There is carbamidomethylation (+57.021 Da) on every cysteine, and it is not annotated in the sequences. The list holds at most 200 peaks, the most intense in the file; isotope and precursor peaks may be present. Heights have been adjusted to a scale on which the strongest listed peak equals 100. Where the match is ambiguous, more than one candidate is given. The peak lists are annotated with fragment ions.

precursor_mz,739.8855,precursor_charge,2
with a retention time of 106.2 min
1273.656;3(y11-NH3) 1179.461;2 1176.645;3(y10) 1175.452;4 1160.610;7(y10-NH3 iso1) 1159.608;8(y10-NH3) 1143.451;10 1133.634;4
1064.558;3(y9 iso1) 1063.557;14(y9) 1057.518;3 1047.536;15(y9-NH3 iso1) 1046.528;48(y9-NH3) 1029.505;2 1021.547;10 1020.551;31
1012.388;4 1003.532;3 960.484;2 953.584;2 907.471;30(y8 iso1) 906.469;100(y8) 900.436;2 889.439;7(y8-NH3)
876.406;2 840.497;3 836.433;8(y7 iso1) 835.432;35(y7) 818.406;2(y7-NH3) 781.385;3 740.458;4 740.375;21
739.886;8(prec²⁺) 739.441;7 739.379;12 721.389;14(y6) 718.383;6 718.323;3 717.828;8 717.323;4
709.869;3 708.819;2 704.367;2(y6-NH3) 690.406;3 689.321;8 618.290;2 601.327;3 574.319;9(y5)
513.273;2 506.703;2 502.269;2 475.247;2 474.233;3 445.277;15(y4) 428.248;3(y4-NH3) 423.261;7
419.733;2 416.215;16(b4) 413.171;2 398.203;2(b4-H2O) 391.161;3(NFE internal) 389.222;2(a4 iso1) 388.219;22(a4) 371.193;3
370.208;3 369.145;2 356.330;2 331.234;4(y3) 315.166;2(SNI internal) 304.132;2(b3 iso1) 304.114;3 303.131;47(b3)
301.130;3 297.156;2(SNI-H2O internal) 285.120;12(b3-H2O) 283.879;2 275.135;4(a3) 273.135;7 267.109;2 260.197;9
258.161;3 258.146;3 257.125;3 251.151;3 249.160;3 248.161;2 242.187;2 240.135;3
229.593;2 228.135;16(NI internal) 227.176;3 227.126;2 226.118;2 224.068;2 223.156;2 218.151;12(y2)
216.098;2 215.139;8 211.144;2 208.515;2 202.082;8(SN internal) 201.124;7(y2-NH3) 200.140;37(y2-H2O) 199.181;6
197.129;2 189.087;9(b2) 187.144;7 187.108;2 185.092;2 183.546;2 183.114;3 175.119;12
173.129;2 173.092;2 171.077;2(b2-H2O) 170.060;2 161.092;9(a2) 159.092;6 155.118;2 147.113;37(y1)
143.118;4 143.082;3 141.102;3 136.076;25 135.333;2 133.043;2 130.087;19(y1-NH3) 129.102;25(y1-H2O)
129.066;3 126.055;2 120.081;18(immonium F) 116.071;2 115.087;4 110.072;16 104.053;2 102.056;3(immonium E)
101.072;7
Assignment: TSNIR[Deamidated]ANFENLAK, 99%
Molecular formula: C63H103N19O22; Precursor mass error: +2.7 ppm; Matched intensity: 62%; Bond coverage: 11 of 12; Protein match: Src substrate cortactin (CTTN, Q14247); Position in protein: 347-359; Taxon: Homo sapiens

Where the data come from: The sample was prepared from Homo sapiens. Sample details: material: stimulated saliva; extract: LysC and trypsin digest; method: nano-LC C18 reversed phase, Q Exactive HF, top12 DDA HCD. Digestion protease: trypsin. How were the ions fragmented? By HCD.